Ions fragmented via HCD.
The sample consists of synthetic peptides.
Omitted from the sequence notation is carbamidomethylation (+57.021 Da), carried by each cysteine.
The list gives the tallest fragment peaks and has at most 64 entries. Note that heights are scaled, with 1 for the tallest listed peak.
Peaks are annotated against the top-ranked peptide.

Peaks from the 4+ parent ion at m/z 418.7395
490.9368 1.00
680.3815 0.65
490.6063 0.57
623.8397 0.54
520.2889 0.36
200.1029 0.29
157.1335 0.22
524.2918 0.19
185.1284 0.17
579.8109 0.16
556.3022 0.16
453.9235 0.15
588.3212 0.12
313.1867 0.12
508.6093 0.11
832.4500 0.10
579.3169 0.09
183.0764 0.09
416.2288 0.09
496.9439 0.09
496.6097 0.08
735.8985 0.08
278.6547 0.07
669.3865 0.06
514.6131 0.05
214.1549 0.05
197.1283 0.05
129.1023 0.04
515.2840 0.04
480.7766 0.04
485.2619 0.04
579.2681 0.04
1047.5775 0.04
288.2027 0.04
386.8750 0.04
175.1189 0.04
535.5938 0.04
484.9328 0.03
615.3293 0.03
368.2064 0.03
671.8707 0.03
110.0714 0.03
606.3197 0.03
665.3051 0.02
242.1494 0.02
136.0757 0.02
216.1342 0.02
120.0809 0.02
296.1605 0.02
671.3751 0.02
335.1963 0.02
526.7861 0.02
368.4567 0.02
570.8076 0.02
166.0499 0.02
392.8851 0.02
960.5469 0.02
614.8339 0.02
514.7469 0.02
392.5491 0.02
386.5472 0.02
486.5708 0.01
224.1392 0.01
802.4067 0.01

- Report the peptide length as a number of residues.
  The peptide has 14 residues.

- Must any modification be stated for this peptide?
  Negative.

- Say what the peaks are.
  immonium H 110.0714; immonium Y 136.0757; a2 157.1335; y1 175.1189; b2 185.1284; internal AQ 200.1029; internal QL-CO 214.1549; internal SK 216.1342; internal QL 242.1494; y4^2+ 278.6547; y2 288.2027; b3-NH3 296.1605; b3 313.1867; y5^2+ 335.1963; y9^3+ 392.5491; y9^3+ iso1 392.8851; y10^3+ 416.2288; y11^3+ 453.9235; y7^2+ 480.7766; y12^3+ 496.6097; y12^3+ iso1 496.9439; y8-H2O^2+ 515.2840; y13^3+ 520.2889; y8^2+ 524.2918; y4 556.3022; y9-H2O^2+ 579.3169; y9-NH3^2+ 579.8109; y9^2+ 588.3212; y10-H2O^2+ 614.8339; y10-NH3^2+ 615.3293; y10^2+ 623.8397; y5 669.3865; y11-H2O^2+ 671.3751; y11-NH3^2+ 671.8707; y11^2+ 680.3815; y12-NH3^2+ 735.8985; y6 832.4500; y7 960.5469; y8 1047.5775

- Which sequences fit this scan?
  IAQLAQSKYLHMLR [0.99]

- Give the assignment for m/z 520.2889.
  m/z: 520.2889 | Ion: y13^3+ | Description: the last 13 residues (AQLAQSKYLHMLR), charge 3+